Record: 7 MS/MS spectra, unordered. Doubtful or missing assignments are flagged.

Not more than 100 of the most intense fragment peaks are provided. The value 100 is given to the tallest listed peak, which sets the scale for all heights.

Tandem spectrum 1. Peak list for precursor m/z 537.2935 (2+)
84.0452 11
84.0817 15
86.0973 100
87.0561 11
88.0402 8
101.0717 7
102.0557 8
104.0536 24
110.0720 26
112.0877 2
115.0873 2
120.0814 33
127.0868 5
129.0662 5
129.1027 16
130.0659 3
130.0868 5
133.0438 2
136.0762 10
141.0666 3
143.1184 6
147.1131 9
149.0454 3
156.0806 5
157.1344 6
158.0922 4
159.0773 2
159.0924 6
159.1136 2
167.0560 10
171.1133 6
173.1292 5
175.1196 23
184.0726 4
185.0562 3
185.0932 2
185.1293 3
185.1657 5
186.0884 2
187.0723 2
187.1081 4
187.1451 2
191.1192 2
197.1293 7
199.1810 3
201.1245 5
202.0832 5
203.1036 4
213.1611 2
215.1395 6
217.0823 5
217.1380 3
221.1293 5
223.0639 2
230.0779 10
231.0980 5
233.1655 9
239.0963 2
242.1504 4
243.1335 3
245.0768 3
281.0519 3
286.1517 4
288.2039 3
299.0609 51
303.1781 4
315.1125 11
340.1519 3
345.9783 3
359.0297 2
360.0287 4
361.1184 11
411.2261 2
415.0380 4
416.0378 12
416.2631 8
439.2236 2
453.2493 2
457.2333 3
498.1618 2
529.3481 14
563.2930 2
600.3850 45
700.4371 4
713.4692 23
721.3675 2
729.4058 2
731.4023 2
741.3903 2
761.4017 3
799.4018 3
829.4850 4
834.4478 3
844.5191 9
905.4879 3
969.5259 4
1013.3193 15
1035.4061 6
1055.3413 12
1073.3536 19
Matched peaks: 175.1196 is y1; 303.1781 is y2; 416.2631 is y3; 529.3481 is y4; 600.3850 is y5; 713.4692 is y6; 230.0779 is b2; 361.1184 is b3; 158.0922 is y1-NH3; 286.1517 is y2-NH3; 202.0832 is a2; 84.0452 is imm. Q-NH3; 86.0973 is imm. L/I; 87.0561 is imm. N; 101.0717 is imm. Q; 104.0536 is imm. M; 112.0877 is imm. R-NH3
Proposed peptide: [Formyl]-NSMIALIQR [about even] or NS[Formyl]MIALIQR [less likely]

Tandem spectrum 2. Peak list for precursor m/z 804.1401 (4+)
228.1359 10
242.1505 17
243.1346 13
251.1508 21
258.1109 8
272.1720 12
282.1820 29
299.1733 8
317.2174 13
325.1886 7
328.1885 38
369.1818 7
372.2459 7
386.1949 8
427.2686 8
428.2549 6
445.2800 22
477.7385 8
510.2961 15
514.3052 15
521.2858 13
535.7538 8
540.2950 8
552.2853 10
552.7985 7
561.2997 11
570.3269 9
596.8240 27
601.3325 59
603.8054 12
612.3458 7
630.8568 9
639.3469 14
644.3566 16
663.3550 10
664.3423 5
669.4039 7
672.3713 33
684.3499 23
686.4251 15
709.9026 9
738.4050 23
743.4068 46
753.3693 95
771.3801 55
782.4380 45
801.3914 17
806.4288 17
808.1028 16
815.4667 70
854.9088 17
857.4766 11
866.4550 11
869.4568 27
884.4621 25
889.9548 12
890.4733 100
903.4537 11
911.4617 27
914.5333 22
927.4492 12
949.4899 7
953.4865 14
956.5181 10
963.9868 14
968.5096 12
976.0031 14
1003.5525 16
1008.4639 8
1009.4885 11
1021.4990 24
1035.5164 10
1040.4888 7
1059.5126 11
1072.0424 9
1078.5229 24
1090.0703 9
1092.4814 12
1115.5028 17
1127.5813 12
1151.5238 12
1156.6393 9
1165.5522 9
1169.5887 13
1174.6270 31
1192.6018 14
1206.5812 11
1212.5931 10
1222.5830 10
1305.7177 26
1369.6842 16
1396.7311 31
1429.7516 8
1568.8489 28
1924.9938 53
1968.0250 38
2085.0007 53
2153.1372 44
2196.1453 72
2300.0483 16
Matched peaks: 317.2174 is y3; 445.2800 is y4; 686.4251 is y6; 815.4667 is y7; 914.5333 is y8; 1156.6393 is y11; 1429.7516 is y13; 2085.0007 is y19; 1078.5229 is y20++; 1165.5522 is y22++; 251.1508 is b2; 521.2858 is b5; 684.3499 is b6; 771.3801 is b7; 386.1949 is b7++; 884.4621 is b8; 2300.0483 is b22; 427.2686 is y4-H2O; 428.2549 is y4-NH3; 669.4039 is y6-NH3; 753.3693 is b7-H2O; 866.4550 is b8-H2O; 953.4865 is b9-H2O; 477.7385 is b9-NH3++; 299.1733 is int. QLG
Proposed peptide: IHGVNYSISSAC[Carbamidomethyl]ATS[Formyl]AHC[Carbamidomethyl]IGNAVEQIQLGK [about even] or IHGVNYSISSAC[Carbamidomethyl]AT[Formyl]SAHC[Carbamidomethyl]IGNAVEQIQLGK [less likely]

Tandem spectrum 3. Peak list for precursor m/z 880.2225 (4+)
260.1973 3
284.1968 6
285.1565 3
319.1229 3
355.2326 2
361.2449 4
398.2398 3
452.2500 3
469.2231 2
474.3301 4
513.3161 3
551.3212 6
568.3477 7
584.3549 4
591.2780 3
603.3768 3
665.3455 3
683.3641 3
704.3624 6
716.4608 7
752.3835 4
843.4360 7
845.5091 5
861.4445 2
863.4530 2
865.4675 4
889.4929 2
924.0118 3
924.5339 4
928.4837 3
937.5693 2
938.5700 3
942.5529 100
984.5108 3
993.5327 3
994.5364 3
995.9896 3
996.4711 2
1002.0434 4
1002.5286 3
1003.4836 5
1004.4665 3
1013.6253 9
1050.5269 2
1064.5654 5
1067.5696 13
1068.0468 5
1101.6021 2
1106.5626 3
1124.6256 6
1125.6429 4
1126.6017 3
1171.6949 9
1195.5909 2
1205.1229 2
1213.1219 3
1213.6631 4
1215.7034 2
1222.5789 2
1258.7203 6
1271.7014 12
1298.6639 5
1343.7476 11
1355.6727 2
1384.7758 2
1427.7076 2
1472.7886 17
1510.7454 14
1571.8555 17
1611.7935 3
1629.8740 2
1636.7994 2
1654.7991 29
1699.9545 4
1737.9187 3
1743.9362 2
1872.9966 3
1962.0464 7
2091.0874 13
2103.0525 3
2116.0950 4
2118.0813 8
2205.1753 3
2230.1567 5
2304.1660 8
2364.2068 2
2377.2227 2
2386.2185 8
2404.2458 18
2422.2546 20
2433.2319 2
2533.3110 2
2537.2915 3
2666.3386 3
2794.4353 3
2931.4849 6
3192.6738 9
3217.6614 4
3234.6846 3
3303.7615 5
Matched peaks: nothing assigned
Proposed peptide: no reliable match

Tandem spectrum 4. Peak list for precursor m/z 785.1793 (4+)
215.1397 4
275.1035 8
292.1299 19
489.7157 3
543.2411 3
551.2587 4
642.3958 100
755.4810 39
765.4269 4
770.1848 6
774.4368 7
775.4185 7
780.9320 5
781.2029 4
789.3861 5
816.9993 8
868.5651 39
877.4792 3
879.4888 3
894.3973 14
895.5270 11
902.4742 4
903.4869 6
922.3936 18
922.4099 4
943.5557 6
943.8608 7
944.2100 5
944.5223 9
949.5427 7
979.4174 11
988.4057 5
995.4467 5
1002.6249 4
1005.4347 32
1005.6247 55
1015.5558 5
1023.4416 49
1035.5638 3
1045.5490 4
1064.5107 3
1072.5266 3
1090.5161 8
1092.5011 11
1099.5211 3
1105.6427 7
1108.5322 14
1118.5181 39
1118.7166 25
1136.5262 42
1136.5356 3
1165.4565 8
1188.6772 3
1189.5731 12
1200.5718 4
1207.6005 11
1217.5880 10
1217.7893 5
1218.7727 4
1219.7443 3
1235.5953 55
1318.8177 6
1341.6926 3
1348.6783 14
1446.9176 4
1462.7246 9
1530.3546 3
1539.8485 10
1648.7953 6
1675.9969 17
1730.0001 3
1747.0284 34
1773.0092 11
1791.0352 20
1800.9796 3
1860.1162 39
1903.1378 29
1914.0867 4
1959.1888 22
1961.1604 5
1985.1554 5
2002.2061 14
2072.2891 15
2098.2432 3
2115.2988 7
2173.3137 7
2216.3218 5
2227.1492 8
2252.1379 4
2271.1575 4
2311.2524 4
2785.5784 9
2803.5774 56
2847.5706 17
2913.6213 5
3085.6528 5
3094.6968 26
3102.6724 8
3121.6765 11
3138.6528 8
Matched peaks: 642.3958 is y6; 755.4810 is y7; 868.5651 is y8; 1005.6247 is y9; 1118.7166 is y10; 1217.7893 is y11; 1318.8177 is y12; 1675.9969 is y15; 895.5270 is y16++; 1903.1378 is y17; 2002.2061 is y18; 2115.2988 is y19; 2216.3218 is y20; 949.5427 is y27+++; 292.1299 is b2; 543.2411 is b5; 922.3936 is b9; 1023.4416 is b10; 1136.5262 is b11; 1235.5953 is b12; 1348.6783 is b13; 1462.7246 is b14; 1648.7953 is b16; 1773.0092 is y16-NH3; 943.5557 is y17-NH3++; 1985.1554 is y18-NH3; 2098.2432 is y19-NH3; 275.1035 is b2-NH3; 1005.4347 is b10-H2O; 1118.5181 is b11-H2O; 1217.5880 is b12-H2O; 2252.1379 is b21-H2O; 894.3973 is a9; 995.4467 is a10; 1108.5322 is a11; 1207.6005 is a12; 780.9320 is precursor-NH3++++; 215.1397 is int. TL
Proposed peptide: YQGGHNAGHTLVINGEK[Carbamyl]TVLHLIPSGILR [more likely than not]

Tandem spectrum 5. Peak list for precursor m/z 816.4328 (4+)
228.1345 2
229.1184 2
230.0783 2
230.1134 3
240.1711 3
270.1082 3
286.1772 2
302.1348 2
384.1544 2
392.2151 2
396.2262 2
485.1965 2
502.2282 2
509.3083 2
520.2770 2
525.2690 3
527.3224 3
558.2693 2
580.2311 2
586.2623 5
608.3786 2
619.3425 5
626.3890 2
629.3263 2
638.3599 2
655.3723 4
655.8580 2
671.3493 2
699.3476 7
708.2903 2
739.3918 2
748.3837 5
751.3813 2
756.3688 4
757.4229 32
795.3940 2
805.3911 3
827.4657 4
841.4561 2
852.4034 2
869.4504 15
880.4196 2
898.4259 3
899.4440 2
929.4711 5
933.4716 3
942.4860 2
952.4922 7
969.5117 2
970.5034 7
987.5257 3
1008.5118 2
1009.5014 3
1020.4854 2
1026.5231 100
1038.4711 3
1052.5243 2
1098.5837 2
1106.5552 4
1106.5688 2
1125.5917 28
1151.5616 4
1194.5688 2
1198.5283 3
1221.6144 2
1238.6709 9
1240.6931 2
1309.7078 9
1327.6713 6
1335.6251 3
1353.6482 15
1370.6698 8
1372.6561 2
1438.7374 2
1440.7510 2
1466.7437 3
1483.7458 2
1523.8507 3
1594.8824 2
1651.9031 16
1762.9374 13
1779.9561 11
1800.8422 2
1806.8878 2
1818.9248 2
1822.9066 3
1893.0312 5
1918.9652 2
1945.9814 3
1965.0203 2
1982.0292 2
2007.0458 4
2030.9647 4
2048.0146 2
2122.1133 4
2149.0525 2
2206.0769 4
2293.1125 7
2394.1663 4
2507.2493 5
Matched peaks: nothing assigned
Proposed peptide: unassigned

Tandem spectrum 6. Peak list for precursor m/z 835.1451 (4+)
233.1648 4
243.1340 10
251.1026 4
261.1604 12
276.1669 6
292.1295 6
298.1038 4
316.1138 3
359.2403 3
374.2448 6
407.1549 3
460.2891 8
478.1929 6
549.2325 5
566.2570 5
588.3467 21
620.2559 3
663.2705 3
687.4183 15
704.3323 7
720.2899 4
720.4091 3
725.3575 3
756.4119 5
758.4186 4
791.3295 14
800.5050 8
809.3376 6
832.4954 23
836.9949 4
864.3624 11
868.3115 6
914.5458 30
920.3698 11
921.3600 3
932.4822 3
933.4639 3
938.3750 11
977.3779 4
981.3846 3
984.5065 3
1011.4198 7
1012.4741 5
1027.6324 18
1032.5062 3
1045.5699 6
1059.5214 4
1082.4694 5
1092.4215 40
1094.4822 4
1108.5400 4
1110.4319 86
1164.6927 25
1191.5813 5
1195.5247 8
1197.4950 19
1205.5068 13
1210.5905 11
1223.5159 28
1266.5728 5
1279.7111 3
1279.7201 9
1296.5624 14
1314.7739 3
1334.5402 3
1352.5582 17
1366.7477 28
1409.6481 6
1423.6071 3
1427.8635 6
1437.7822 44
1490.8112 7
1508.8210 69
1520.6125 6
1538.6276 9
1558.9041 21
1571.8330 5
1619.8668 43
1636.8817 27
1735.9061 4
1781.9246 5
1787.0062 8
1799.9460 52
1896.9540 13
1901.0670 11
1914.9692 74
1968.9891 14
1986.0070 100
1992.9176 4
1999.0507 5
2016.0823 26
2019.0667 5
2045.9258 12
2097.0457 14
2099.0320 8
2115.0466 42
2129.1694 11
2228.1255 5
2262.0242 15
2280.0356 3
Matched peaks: 359.2403 is y3; 460.2891 is y4; 588.3467 is y5; 687.4183 is y6; 800.5050 is y7; 914.5458 is y8; 1027.6324 is y9; 1164.6927 is y10; 1279.7111 is y11; 1366.7477 is y12; 1437.7822 is y13; 1508.8210 is y14; 1636.8817 is y15; 1799.9460 is y16; 1914.9692 is y17; 1986.0070 is y18; 2115.0466 is y19; 2228.1255 is y20; 243.1340 is b2; 566.2570 is b5; 809.3376 is b8; 938.3750 is b9; 1110.4319 is b11; 1223.5159 is b12; 1352.5582 is b13; 1423.6071 is b14; 1538.6276 is b15; 1490.8112 is y14-H2O; 1619.8668 is y15-NH3; 1781.9246 is y16-H2O; 1896.9540 is y17-H2O; 1968.9891 is y18-NH3; 984.5065 is y18-H2O++; 2097.0457 is y19-H2O; 1191.5813 is y22-H2O++; 663.2705 is b6-H2O; 720.2899 is b7-H2O; 791.3295 is b8-H2O; 920.3698 is b9-H2O; 921.3600 is b9-NH3; 1092.4215 is b11-H2O; 1205.5068 is b12-H2O; 1334.5402 is b13-H2O; 1520.6125 is b15-H2O; 1195.5247 is a12; 292.1295 is int. YQ; 298.1038 is int. EAD-H2O; 316.1138 is int. EAD; 407.1549 is int. DYQ; 478.1929 is int. ADYQ
Proposed peptide: ELGEHN[Deamidated]GAEGDLEADYQAASDHLNLVQTALR [highly likely]
Modifications: deamidation on N6
Matched intensity: 73%

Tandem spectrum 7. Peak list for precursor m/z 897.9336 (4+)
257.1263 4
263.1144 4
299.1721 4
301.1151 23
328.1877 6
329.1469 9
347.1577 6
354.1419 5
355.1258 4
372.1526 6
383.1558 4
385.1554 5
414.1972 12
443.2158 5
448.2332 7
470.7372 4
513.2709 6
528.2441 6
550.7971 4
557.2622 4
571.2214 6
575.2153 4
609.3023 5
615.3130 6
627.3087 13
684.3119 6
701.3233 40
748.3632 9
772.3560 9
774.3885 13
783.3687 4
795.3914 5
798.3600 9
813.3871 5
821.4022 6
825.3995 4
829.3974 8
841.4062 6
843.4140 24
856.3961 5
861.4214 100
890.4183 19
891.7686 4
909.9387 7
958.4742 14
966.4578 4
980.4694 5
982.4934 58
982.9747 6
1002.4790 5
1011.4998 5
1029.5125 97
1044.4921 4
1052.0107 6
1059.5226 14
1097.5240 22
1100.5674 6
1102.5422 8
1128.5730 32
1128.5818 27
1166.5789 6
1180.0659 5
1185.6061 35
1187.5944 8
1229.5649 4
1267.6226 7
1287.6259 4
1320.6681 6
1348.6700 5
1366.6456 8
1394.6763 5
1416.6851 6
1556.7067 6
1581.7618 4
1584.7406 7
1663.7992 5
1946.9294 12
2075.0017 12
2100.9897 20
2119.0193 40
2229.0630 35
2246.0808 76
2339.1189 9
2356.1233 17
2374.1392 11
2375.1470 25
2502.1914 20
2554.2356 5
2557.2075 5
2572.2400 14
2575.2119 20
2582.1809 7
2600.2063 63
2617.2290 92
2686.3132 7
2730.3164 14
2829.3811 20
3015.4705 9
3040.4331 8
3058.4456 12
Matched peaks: 347.1577 is y3; 448.2332 is b4; 774.3885 is b8; 861.4214 is b9; 958.4742 is b10; 1029.5125 is b11; 1128.5818 is b12; 1185.6061 is b13; 1348.6700 is b14; 748.3632 is b15++; 841.4062 is b17++; 909.9387 is b18++; 1946.9294 is b19; 1059.5226 is b20++; 2246.0808 is b21; 2374.1392 is b22; 2502.1914 is b23; 2617.2290 is b24; 2730.3164 is b25; 2829.3811 is b26; 3058.4456 is b28; 329.1469 is y3-H2O; 443.2158 is y4-NH3; 513.2709 is y5-H2O; 813.3871 is y14-NH3++; 843.4140 is b9-H2O; 470.7372 is b10-H2O++; 1011.4998 is b11-H2O; 783.3687 is b16-NH3++; 1663.7992 is b17-H2O; 2100.9897 is b20-NH3; 2229.0630 is b21-NH3; 2356.1233 is b22-H2O; 2600.2063 is b24-NH3; 3040.4331 is b28-H2O; 1320.6681 is a14; 257.1263 is int. QQ; 299.1721 is int. ALN; 301.1151 is int. NDA; 328.1877 is int. DLV; 372.1526 is int. QQD; 414.1972 is int. NDAL; 2375.1470 is b22 13C
Proposed peptide: YAGRPASASPAVGYM[Oxidation]SVHQK[Carbamyl]QQQDLVNDALNVD [highly likely]
Modifications: oxidation on M15 and carbamylation on K20
Matched intensity: 62%

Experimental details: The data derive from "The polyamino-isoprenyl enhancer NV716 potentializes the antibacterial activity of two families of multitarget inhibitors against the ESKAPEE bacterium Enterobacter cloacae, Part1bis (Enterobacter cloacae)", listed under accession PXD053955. Organism: Enterobacter cloacae. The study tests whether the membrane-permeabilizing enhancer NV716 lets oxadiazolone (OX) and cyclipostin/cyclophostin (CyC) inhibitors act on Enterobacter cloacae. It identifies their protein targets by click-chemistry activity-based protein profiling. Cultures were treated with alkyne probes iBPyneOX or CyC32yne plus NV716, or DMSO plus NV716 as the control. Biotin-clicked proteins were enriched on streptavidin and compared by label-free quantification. Proteolytic enzyme: trypsin. Run on Q Exactive Plus. Where isotope peaks gave a fragment's charge, it was converted to its singly charged m/z.